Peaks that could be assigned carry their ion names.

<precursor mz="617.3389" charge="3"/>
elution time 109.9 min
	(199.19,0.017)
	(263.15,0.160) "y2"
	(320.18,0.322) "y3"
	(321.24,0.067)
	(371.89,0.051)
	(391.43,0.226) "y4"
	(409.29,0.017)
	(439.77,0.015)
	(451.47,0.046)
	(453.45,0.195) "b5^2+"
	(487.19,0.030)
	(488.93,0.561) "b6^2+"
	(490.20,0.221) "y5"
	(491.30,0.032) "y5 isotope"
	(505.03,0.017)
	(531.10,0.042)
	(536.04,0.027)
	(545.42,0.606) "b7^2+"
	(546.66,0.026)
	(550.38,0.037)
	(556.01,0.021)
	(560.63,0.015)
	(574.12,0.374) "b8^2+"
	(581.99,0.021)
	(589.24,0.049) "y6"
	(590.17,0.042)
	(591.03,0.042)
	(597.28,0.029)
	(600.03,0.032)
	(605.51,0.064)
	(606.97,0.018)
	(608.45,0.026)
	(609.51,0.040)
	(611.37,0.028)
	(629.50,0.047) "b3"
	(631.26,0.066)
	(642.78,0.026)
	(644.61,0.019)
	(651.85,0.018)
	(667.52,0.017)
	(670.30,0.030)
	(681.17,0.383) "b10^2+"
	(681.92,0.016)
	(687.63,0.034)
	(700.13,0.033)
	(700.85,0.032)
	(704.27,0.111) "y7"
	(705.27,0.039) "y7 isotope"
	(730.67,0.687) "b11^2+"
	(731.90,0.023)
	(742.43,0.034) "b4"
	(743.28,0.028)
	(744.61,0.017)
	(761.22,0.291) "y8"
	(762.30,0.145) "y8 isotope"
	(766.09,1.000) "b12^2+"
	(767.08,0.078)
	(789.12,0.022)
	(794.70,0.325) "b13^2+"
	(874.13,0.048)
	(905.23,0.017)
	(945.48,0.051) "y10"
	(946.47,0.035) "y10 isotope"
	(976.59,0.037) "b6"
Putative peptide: (+304.21)-IPNIYAIGDVVAGPM(+15.99), 98%
Monoisotopic mass: 1848.9980 Da; Precursor mass error: -1.7 ppm; Explained intensity: 82%; Neutral mass: 1848.995 Da; Residues whose order the peaks leave open: I1-N3, P14-M15

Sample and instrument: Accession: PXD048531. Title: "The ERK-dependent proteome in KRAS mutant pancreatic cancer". The sample was obtained from Homo sapiens. Urea lysis, reduction/alkylation, LysC/trypsin digestion, TMTpro 16-plex labelling, high-pH RP fractionation (24 proteome fractions; Fe-NTA then TiO2 phosphoenrichment), nanoLC C18 120 min on Orbitrap Fusion Lumos, SPS-MS3 for proteome, HCD MS2 for phosphoproteome. The sample: material: cultured cells; health: pancreatic ductal adenocarcinoma (KRAS mutant); extract: total peptides (global proteome); multiplexed conditions: SCH772984 1 uM vs vehicle (DMSO), 1 h and 24 h; fraction: 15. Digestion enzyme: trypsin. Instrument and fragmentation method: Orbitrap Fusion Lumos, CID. Fragment masses are of low resolution, good to about 0.5 m/z.